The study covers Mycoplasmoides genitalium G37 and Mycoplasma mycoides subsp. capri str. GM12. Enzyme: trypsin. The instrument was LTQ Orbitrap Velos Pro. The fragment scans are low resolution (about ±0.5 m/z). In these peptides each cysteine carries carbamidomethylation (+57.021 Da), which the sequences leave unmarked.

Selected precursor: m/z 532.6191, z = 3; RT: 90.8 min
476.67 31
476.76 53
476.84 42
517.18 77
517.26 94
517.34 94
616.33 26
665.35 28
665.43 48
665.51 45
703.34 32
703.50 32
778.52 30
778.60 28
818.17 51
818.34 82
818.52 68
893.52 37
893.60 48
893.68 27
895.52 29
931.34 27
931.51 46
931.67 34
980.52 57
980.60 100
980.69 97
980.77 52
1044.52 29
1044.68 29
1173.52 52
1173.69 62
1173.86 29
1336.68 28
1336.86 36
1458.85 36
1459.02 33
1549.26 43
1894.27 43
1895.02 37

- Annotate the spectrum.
  980.60: y8, 517.34: b4, 818.34: b7, 1173.69: b10, 893.60: y7, 665.43: y5, 931.51: b8, 1458.85: y12, 1336.86: b11, 703.34: b6, 778.52: y6, 1044.52: b9, 616.33: b5

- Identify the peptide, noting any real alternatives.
  HIEHVSDLLEYLK, 99%

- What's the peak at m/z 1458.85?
  The peak at m/z 1458.85 is the ion y12, which here means the last 12 residues (IEHVSDLLEYLK), charge 1+.

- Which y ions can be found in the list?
  y5, y6, y7, y8 and y12.